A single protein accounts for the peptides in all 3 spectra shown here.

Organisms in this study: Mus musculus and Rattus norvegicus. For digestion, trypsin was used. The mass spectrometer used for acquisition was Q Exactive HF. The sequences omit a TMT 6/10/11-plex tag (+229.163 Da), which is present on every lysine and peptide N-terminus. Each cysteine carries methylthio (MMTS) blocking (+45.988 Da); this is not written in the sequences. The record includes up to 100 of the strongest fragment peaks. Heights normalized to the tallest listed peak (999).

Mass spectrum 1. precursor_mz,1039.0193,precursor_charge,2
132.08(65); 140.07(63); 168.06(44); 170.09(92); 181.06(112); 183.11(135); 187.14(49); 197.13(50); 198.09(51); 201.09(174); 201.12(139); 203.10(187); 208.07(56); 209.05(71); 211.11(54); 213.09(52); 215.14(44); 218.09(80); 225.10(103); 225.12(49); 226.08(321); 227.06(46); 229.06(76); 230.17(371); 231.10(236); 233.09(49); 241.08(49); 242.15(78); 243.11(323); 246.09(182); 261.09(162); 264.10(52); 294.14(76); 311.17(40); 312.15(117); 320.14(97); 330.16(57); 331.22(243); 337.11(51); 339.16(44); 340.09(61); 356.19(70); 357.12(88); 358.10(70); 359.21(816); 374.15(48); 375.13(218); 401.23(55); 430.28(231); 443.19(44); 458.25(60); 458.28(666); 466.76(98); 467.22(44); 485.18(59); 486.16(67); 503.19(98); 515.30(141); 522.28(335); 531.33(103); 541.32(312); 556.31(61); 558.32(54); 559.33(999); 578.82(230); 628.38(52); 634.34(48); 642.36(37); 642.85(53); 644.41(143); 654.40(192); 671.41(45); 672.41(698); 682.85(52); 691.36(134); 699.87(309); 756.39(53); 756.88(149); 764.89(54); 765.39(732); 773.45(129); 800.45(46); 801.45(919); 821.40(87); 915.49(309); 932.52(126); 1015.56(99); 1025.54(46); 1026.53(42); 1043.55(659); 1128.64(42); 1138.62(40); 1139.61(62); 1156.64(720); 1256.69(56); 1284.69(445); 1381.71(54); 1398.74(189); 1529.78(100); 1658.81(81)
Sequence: EVTLENQLQNMEVTEA
Conf.: almost certain
Peak identities: 320.14 = y3 | 359.21 = b1 | 458.28 = b2 | 559.33 = b3 | 672.41 = b4 | 801.45 = b5 | 915.49 = b6 | 1043.55 = b7 | 1156.64 = b8 | 1284.69 = b9 | 1398.74 = b10 | 1529.78 = b11 | 1658.81 = b12 | 201.09 = y2-H2O | 541.32 = b3-H2O | 654.40 = b4-H2O | 1025.54 = b7-H2O | 1026.53 = b7-NH3 | 1138.62 = b8-H2O | 1139.61 = b8-NH3 | 1381.71 = b10-NH3 | 331.22 = a1 | 430.28 = a2 | 531.33 = a3 | 644.41 = a4 | 773.45 = a5 | 1015.56 = a7 | 1128.64 = a8 | 1256.69 = a9 | 183.11 = int VT-H2O | 187.14 = int TL-CO | 197.13 = int TL-H2O | 201.12 = int VT | 203.10 = int TE-CO | 213.09 = int TE-H2O | 215.14 = int TL | 218.09 = int NM-CO | 231.10 = int TE | 233.09 = int ME-CO | 242.15 = int QL | 243.11 = int NQ | 246.09 = int NM | 261.09 = int ME | 312.15 = int EVT-H2O | 330.16 = int EVT | 356.19 = int NQL | 357.12 = int NME-H2O | 374.15 = int QNM | 375.13 = int NME | 503.19 = int QNME | 230.17 = whole tag

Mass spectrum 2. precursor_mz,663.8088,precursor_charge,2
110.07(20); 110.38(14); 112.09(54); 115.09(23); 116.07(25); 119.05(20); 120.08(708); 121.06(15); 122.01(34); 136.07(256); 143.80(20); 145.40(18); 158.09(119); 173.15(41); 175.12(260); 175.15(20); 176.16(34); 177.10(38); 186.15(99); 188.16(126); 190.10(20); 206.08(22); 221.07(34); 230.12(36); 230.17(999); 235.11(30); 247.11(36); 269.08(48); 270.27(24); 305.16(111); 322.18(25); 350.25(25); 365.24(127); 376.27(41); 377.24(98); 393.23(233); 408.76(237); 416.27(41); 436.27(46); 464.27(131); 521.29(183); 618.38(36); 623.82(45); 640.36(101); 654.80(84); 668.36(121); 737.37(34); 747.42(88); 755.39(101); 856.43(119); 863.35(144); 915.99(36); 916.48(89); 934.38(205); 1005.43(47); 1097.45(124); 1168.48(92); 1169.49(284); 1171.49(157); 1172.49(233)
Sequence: YAGFSTCFR
Conf.: almost certain
Peak identities: 175.12 = y1 | 322.18 = y2 | 863.35 = y7 | 934.38 = y8 | 393.23 = b1 | 464.27 = b2 | 521.29 = b3 | 668.36 = b4 | 755.39 = b5 | 856.43 = b6 | 1005.43 = b7 | 158.09 = y1-NH3 | 305.16 = y2-NH3 | 737.37 = b5-H2O | 365.24 = a1 | 436.27 = a2 | 640.36 = a4 | 654.80 = parent-H2O^2 | 235.11 = int FS | 112.09 = imm. R-NH3 | 120.08 = imm. F | 136.07 = imm. Y | 230.17 = whole tag

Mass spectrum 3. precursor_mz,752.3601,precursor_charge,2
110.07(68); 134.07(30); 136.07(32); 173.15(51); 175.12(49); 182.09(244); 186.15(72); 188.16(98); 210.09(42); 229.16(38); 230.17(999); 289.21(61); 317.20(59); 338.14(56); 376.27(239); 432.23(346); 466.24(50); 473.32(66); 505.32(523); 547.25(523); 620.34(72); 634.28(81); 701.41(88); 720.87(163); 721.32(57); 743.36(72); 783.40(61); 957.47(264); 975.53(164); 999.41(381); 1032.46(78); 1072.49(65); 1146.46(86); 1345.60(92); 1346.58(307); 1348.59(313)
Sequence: SDDSSYDEK
Conf.: almost certain
Peak identities: 376.27 = y1 | 505.32 = y2 | 620.34 = y3 | 783.40 = y4 | 957.47 = y6 | 1072.49 = y7 | 317.20 = b1 | 432.23 = b2 | 547.25 = b3 | 634.28 = b4 | 721.32 = b5 | 999.41 = b7 | 289.21 = a1 | 743.36 = parent-H2O^2 | 136.07 = imm. Y | 230.17 = whole tag

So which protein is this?
Serine--tRNA ligase, cytoplasmic (Sars1, Q6P799, Rattus norvegicus).

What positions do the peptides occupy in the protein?
SDDSSYDEK (258-266), YAGFSTCFR (294-302), EVTLENQLQNMEVTEA (497-512).

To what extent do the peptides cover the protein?
The covered part amounts to 34 of 512 residues (7%).